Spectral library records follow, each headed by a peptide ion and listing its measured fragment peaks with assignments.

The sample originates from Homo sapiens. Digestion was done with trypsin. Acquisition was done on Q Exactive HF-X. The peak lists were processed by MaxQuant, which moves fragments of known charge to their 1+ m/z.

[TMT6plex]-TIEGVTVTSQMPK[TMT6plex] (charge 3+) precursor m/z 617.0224
473.330 ... 100 y2
230.171 ... 48 cleaved tag
812.474 ... 43 b6-H2O
830.485 ... 42 b6
376.277 ... 33 y1
630.368 ... 30 b4
729.437 ... 29 b5
573.346 ... 15 b3
1233.783 ... 12
604.372 ... 12 y3
110.072 ... 9
701.443 ... 9 a5
175.120 ... 8
120.081 ... 8
248.182 ... 8
237.169 ... 8 y2++
101.071 ... 8 imm(Q)
201.124 ... 7 VT internal
444.304 ... 7 b2
216.099 ... 7 SQ internal
331.219 ... 6 b1
173.129 ... 6 VT-CO internal
1578.011 ... 6
284.161 ... 5
136.076 ... 5
911.543 ... 5 b7-H2O
1030.601 ... 5 b8
171.077 ... 4 TS-H2O internal
183.113 ... 4 VT-H2O internal
104.053 ... 4 imm(M)
1275.792 ... 4
240.135 ... 4
786.454 ... 4
716.411 ... 4
173.150 ... 4
544.350 ... 3
167.082 ... 3
102.055 ... 3 imm(E)
820.464 ... 3
600.394 ... 3
189.087 ... 3 TS internal
1078.665 ... 3
930.559 ... 3
386.261 ... 3
1233.714 ... 2
1075.657 ... 2
330.271 ... 2
313.245 ... 2
186.154 ... 2
703.425 ... 2
133.043 ... 2
860.526 ... 2
188.160 ... 2
921.510 ... 2
929.554 ... 2 b7
603.356 ... 2
317.146 ... 2 TSQ internal
802.491 ... 2 a6
176.160 ... 2
343.256 ... 2
601.332 ... 2
158.093 ... 2
161.093 ... 2 TS-CO internal
175.157 ... 2
Assignment confidence: 99%

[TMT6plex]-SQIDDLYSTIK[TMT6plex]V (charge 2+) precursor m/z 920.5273
230.171 ... 100 cleaved tag
1841.052 ... 62
788.401 ... 54 b5
475.345 ... 35 y2
445.262 ... 34 b2
673.373 ... 27 b4
317.203 ... 24 b1
901.484 ... 18 b6
776.510 ... 14 y5
1741.987 ... 14
1064.549 ... 13 b7
1684.930 ... 12
588.430 ... 11 y3
558.346 ... 11 b3
1052.658 ... 11 y7
417.267 ... 10 a2
530.351 ... 10 a3
289.208 ... 9 a1
173.150 ... 9
110.071 ... 9
689.478 ... 9 y4
1723.976 ... 8
1234.618 ... 8 b9-H2O
1823.038 ... 8
136.076 ... 7 imm(Y)
1682.923 ... 7
188.160 ... 7
1168.688 ... 7
1151.581 ... 6 b8
1283.713 ... 6
376.277 ... 6
176.160 ... 6
940.576 ... 6
186.153 ... 6
120.081 ... 5
1671.901 ... 5
1252.628 ... 5 b9
175.119 ... 5
175.157 ... 4
427.251 ... 4 b2-H2O
248.181 ... 4
1365.714 ... 4 b10
313.246 ... 4
1133.570 ... 4 b8-H2O
939.574 ... 4 y6
1036.555 ... 3 a7
344.146 ... 3 IDD internal
386.260 ... 3
1348.707 ... 3
1695.979 ... 3
1395.795 ... 3 y10
334.229 ... 3
1665.907 ... 3
1216.606 ... 3
159.092 ... 3
1584.856 ... 3
1611.888 ... 2
1566.844 ... 2
873.490 ... 2 a6
299.192 ... 2
211.145 ... 2
101.071 ... 2 imm(Q)
1383.740 ... 2
155.126 ... 2
Assignment confidence: 99%

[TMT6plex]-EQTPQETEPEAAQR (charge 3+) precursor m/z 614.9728
671.349 ... 100 y6
588.321 ... 92 b3
230.171 ... 40 cleaved tag
175.119 ... 37 y1
967.468 ... 36
487.272 ... 34 b2
1165.532 ... 31
445.253 ... 26 y4
226.119 ... 22 PQ internal
214.257 ... 22
560.326 ... 20 a3
136.076 ... 18
115.087 ... 18
559.332 ... 15
570.310 ... 14 b3-H2O
813.432 ... 13 b5
359.213 ... 12 b1
102.055 ... 12 imm(E)
227.103 ... 11 EP internal
355.162 ... 11 PQE internal
110.071 ... 11
298.141 ... 10 PEA internal
574.295 ... 10 y5
800.391 ... 9 y7
544.294 ... 9
222.656 ... 8
213.087 ... 8 ET-H2O internal
1030.483 ... 7 y9
274.188 ... 7
654.322 ... 7 y6-NH3
195.077 ... 7
199.108 ... 7 TP internal
248.182 ... 7
1138.509 ... 6
338.135 ... 6
483.736 ... 6
198.124 ... 5 PQ-CO internal
684.389 ... 5
286.152 ... 5 y2-NH3
158.093 ... 5 y1-NH3
438.199 ... 5
459.277 ... 5 a2
902.441 ... 4
173.150 ... 4
943.477 ... 4
338.185 ... 4
433.298 ... 4
421.173 ... 4
101.071 ... 4 imm(Q)
112.087 ... 4 imm(R-NH3)
583.303 ... 4
785.439 ... 4 a5
901.438 ... 4 y8
541.752 ... 4
444.304 ... 4
369.177 ... 4 PEAA internal
116.071 ... 3
374.215 ... 3 y3
1201.717 ... 3
209.093 ... 3 EP-H2O internal
786.375 ... 3
185.092 ... 3
231.098 ... 3 ET internal
544.329 ... 3
Assignment confidence: 99%